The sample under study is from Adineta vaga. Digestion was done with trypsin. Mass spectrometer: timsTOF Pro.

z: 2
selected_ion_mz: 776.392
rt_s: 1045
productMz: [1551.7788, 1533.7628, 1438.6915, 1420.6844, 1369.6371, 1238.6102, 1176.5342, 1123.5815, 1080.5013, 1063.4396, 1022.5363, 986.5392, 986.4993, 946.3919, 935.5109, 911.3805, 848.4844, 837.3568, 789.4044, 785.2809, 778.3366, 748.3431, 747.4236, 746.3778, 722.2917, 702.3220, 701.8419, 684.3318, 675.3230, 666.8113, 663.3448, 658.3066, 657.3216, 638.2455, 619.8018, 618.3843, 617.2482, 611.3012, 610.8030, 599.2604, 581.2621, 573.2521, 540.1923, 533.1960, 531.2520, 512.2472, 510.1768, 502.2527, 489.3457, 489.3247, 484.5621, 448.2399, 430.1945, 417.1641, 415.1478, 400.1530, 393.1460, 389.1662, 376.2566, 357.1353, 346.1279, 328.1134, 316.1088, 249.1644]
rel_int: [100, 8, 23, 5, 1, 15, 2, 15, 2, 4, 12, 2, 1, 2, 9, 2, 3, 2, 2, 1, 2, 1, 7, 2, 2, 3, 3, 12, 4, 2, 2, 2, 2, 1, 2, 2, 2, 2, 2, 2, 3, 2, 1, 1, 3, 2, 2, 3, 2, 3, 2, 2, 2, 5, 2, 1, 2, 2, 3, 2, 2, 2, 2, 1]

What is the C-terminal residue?
Lysine, K.

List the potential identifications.
IAEDTSSTEEIKTK
Confidence: 0.99

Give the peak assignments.
376.2566 y3 | 489.3457 y4 | 618.3843 y5 | 747.4236 y6 | 848.4844 y7 | 935.5109 y8 | 1022.5363 y9 | 1123.5815 y10 | 1238.6102 y11 | 619.8018 y11^2 | 684.3318 y12^2 | 1438.6915 y13 | 1063.4396 b10 | 1176.5342 b11 | 610.8030 y11-H2O^2 | 611.3012 y11-NH3^2 | 675.3230 y12-H2O^2 | 1420.6844 y13-H2O | 599.2604 b6-H2O | 1551.7788 precursor | 328.1134 int. EDT-H2O | 346.1279 int. EDT | 417.1641 int. AEDT

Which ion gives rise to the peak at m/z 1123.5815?
The m/z 1123.5815 peak is y10, meaning the last 10 residues (TSSTEEIKTK), charge 1+.

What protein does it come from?
Dynein heavy chain 1, axonemal (EDS130_LOCUS5585, A0A813TSS1, Adineta ricciae), residues 2926 to 2939 (other genes whose proteins hold it: 3).